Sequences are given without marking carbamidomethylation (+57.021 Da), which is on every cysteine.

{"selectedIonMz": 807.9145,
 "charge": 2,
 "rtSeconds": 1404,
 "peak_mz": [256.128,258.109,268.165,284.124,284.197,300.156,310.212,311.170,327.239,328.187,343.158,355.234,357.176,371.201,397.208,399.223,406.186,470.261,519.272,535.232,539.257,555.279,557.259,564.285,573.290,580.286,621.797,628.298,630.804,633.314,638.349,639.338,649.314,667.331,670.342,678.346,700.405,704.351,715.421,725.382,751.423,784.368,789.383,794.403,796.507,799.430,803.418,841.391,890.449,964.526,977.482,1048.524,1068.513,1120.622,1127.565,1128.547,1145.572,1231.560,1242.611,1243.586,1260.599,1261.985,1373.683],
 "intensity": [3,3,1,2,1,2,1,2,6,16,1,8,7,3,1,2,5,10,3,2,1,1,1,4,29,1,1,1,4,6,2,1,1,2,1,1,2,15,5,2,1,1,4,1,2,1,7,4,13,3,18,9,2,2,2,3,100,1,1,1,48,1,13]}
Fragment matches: y(3) +CAR at 406.186 | y(4) +L at 519.272 | y(5) +N at 633.314 | y(6) +A at 704.351 | y(7) +V at 803.418 | y(8) +S at 890.449 | y(9) +S at 977.482 | y(10) +A at 1048.524 | y(11) +P at 1145.572 | y(11) 2+ at 573.290 | y(12) +D at 1260.599 | y(12) 2+ at 630.804 | y(13) +I at 1373.683 | b(4) at 355.234 | b(5) +D at 470.261 | b(7) +PA at 638.349 | b(8) +S at 725.382 | y(11)-H2O at 1127.565 | y(11)-NH3 at 1128.547 | y(11)-H2O 2+ at 564.285 | y(12)-H2O 2+ at 621.797 | y(13)-H2O 2+ at 678.346 | b(9)-H2O at 794.403 | a(4) at 327.239 | internal PAS at 256.128 | internal DPA at 284.124 | internal AVI at 284.197 | internal VID at 328.187 | internal PASS at 343.158 | internal IDPA at 397.208 | internal AVID at 399.223
Sequences that fit:
  AAVIDPASSVANLCAR (confidence 99%)
PTMs: only the fixed ones | Precursor error: -3.2 ppm | Cleavages seen: 11 of 15 | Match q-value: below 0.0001 | Order taken from the database: A1-V3, C14-R16

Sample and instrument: Derived from Myxococcus xanthus. Experimental condition: material: cells; treatment: biotin 100 µM and cephalexin 35 µg/ml; time: 4 h; medium: 1% CTT liquid medium; extract: streptavidin enrichment of biotinylated proteins, on-bead tryptic digest. The protease here was trypsin. The instrument was Orbitrap Exploris 480, and the fragmentation method was HCD.